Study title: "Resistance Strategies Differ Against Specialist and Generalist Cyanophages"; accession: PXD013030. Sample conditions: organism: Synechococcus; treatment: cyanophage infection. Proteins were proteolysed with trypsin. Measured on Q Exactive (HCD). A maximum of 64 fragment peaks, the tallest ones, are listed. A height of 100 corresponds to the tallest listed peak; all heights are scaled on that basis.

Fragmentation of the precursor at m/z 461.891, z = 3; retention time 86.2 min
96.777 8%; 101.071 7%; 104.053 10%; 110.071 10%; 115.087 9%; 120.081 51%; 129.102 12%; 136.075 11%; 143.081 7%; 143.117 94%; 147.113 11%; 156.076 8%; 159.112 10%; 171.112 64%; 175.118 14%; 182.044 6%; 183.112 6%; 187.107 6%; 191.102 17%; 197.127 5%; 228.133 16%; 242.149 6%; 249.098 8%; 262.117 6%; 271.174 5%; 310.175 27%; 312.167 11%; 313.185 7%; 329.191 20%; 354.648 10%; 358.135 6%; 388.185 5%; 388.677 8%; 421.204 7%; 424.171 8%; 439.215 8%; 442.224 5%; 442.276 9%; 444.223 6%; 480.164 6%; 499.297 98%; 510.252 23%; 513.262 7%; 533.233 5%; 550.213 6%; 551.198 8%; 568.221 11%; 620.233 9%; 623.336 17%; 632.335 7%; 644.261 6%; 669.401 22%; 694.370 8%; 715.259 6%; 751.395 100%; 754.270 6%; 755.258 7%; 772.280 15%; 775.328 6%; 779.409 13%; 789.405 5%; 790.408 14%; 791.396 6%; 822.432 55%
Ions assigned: y_1 +R = 175.118, y_3 +GP = 329.191, y_4 +I = 442.276, y_5 +G = 499.297, y_7 +GI = 669.401, b_4 2+ = 249.098, b_5 +A = 568.221, b_6 +M[+15.9949] = 715.259, b_6 2+ = 358.135, b_7 +G = 772.280, y_3-NH3 = 312.167, b_4-NH3 = 480.164, b_5-H2O = 550.213, b_5-NH3 = 551.198, b_7-H2O = 754.270, b_7-NH3 = 755.258, a_1 = 101.071, GIG internal = 228.133, Imm-M = 104.053, Imm-H = 110.071
Match: QHC[+57.0215]AAM[+15.9949]GIGIGPR
ID confidence: very strong
Elemental formula: C56H94N20O17S2 | Calculated monoisotopic mass: 1382.6547 Da | Bonds covered: 8 of 12 | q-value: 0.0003 | Precursor neutral mass: 1382.651 Da | Residues the ladder does not order: Q1-A4, G11-P12